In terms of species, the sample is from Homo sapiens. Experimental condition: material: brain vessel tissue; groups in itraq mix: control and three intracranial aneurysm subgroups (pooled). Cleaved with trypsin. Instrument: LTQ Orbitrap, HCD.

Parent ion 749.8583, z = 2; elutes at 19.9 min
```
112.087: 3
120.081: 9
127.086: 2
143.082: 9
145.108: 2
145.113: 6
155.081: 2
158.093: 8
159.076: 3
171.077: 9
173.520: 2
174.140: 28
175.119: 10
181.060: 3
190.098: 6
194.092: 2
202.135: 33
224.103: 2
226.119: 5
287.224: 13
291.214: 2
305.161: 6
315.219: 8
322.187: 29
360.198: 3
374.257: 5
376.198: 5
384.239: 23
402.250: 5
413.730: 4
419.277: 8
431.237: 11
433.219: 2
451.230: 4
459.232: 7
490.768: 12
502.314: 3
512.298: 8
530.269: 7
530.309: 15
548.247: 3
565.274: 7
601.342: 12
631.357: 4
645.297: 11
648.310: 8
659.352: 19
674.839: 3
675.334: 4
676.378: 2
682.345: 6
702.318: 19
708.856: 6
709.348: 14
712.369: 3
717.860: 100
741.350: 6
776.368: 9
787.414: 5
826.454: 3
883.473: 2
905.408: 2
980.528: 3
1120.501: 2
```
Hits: {"[+144.1021]-GISQEQM[+15.9949]NEFR": "99%"}
Modifications: an iTRAQ 4-plex tag on the N-terminus and oxidation on M7
Molecular formula: C59[13C]3H99N18[15N]O22S
Theoretical neutral mass: 1497.7004 Da
Mass error: +1.1 ppm
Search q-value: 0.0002
Source protein: Alpha-actinin-1 (ACTN1, P12814)
Protein positions: 742-752
Fragment assignments: immonium R-17 112.087, immonium F 120.081, y1-17 158.093, a1 174.140, y1 175.119, b1 202.135, a2 287.224, y2-17 305.161, b2 315.219, y2 322.187, a3 374.257, b3-18 384.239, b3 402.250, y3-18 433.219, y3 451.230, a4 502.314, b4-18 512.298, b4 530.309, y4-17 548.247, y4 565.274, a5 631.357, y5-64 648.310, b5 659.352, p-64^2+ 717.860, p-17^2+ 741.350, y6-64 776.368, b6 787.414, y9-64 1120.501